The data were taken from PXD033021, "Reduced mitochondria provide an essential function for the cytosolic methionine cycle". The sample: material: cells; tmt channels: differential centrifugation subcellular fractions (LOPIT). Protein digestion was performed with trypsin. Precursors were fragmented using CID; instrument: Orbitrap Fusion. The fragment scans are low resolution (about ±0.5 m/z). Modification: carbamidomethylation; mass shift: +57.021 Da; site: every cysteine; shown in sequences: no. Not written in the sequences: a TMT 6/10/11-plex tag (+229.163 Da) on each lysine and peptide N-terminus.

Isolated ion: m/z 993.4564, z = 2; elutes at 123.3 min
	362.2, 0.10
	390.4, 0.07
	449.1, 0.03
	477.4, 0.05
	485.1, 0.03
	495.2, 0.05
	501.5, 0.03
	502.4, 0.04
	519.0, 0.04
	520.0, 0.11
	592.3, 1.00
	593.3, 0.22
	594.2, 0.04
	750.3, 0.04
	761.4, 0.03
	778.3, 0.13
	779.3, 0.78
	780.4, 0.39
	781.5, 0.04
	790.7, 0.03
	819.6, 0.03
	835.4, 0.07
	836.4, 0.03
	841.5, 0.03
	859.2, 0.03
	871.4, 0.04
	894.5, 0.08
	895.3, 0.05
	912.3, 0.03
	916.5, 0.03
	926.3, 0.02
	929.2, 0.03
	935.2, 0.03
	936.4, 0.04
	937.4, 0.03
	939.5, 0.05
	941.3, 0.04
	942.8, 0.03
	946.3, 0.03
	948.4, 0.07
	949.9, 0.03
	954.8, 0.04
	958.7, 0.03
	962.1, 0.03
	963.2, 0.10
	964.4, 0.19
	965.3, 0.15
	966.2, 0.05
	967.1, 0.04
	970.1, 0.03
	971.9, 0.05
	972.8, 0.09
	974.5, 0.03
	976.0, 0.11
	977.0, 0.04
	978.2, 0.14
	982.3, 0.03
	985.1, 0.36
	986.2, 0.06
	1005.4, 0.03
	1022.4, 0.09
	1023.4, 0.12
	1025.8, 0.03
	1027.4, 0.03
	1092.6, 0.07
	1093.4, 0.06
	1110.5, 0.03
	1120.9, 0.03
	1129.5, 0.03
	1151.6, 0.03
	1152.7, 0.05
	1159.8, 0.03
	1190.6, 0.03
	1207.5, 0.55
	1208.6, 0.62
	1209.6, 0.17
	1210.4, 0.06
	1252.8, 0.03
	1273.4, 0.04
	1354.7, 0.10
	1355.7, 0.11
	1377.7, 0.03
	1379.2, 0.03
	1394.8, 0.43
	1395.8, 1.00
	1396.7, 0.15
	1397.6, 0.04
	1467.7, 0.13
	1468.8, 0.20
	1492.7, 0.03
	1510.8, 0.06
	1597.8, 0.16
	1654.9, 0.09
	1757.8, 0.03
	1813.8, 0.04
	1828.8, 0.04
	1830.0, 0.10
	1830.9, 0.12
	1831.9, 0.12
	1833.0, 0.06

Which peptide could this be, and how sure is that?
CSDWGEQDFIWTGR
Probability correct: 99%
Lower-ranked matches: none

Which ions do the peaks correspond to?
m/z 362.2: a1
m/z 592.3: b3
m/z 593.3: b3 M+1
m/z 750.3: a4
m/z 778.3: b4
m/z 779.3: y6
m/z 780.4: y6 M+1
m/z 835.4: b5
m/z 836.4: b5 M+1
m/z 894.5: y7
m/z 936.4: a6
m/z 964.4: b6
m/z 965.3: b6 M+1
m/z 1022.4: y8
m/z 1092.6: b7
m/z 1093.4: b7 M+1
m/z 1151.6: y9
m/z 1207.5: b8
m/z 1208.6: y10
m/z 1209.6: y10 M+1
m/z 1354.7: b9
m/z 1355.7: b9 M+1
m/z 1377.7: y11-NH3
m/z 1394.8: y11
m/z 1467.7: b10
m/z 1492.7: y12-NH3

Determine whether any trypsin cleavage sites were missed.
It has none.

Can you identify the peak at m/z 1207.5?
The peak at m/z 1207.5 is b8: the first 8 residues (CSDWGEQD), charge 1+.